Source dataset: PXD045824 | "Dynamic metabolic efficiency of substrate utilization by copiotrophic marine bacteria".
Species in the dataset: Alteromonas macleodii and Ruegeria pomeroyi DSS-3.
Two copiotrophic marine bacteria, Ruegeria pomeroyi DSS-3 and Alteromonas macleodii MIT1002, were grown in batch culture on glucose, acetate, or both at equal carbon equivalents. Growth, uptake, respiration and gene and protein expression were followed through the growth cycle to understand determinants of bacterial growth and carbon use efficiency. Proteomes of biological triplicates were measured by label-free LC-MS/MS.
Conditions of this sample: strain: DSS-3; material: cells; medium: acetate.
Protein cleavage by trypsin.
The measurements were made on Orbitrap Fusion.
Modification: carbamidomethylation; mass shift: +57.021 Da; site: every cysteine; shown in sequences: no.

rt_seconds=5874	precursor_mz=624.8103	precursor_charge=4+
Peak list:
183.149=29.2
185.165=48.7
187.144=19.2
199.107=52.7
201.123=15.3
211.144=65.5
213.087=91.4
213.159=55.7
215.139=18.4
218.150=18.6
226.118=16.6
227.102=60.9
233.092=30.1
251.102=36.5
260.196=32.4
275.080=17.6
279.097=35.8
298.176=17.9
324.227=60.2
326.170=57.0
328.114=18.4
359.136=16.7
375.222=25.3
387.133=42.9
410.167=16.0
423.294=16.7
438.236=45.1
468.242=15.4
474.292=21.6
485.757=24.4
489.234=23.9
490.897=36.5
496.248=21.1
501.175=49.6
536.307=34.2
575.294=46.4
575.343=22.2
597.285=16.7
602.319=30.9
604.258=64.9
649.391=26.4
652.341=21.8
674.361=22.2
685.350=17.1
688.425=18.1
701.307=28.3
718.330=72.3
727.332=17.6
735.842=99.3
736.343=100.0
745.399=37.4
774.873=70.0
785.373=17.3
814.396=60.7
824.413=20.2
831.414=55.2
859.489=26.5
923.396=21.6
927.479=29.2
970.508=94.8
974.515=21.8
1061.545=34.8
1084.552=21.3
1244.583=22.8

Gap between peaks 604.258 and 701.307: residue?
The spacing comes out at 97.049. That corresponds to proline (P), residue mass 97.053.

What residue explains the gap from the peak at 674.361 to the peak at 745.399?
Observed difference: 71.038. Matching residue: alanine (A). Residue mass: 71.037.

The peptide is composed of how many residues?
22 residues in total.

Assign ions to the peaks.
218.150: y2 +AK
438.236: y4 +GY
575.294: y5 +H
674.361: y6 +V
745.399: y7 +A
970.508: y9 +PQ
485.757: y9^2
1084.552: y10 +N
1244.583: y11 +C
735.842: y13^2 +PE
490.897: y13^3
785.373: y14^2 +V
279.097: b2 +YD
604.258: b5 +PDI
701.307: b6 +P
814.396: b7 +L
927.479: b8 +I
201.123: y2-17
727.332: y13-17^2
251.102: a2
324.227: int(IPL)
326.170: int(PDI)
328.114: int(DPD)
387.133: int(PEC)
423.294: int(PLIV)
501.175: int(PECN)
536.307: int(PDIPL)
649.391: int(PDIPLI)
736.343: y13^2 isotope

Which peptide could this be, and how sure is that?
YDPDIPLIVPECNPQAVHGYAK
Confidence in the match: firm

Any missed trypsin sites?
Count: 0.

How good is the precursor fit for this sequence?
Taking 624.8112 as the calculated m/z, the error equals -1.4 ppm.

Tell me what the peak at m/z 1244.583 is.
m/z 1244.583, ion y11, the last 11 residues (CNPQAVHGYAK), charge 1+.

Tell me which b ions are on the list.
b2, b5, b6, b7 and b8.